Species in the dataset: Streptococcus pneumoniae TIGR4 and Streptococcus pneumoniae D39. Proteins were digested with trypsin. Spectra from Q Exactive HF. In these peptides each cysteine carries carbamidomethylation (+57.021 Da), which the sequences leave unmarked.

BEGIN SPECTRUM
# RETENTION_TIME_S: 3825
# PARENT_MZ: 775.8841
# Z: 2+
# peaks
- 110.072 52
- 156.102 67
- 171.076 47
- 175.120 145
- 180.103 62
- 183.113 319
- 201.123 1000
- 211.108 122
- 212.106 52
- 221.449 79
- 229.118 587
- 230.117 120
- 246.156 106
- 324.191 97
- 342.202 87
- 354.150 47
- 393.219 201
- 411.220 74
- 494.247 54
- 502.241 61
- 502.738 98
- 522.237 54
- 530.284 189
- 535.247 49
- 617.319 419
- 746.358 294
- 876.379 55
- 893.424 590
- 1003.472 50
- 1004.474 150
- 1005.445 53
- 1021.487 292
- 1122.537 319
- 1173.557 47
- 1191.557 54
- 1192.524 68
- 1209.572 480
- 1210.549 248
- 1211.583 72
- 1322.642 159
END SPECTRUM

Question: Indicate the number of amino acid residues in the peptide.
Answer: It contains 13 residues.

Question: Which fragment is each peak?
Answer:
mz,ion
110.07,Imm-H
175.12,y1
201.12,a2
211.11,b2-H2O
229.12,b2
246.16,y2
324.19,b3-H2O
342.20,b3
393.22,y3
411.22,b4-H2O
502.24,y8-H2O^2+
502.74,y8-NH3^2+
530.28,b5
617.32,y5
746.36,y6
893.42,y7
1003.47,b9-H2O
1004.47,b9-NH3
1021.49,b9
1122.54,y9
1191.56,y10-H2O
1192.52,y10-NH3
1209.57,y10
1322.64,y11

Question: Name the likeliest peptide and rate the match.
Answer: EVLSTQFESHFAR
Posterior probability: 99%

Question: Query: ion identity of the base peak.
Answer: Ion a2 is the peak at m/z 201.123: the first 2 residues (EV), charge 1+, minus CO.

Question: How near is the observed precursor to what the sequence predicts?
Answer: Theoretical m/z 775.8835; mass error +0.7 ppm.

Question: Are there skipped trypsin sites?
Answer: Zero missed sites.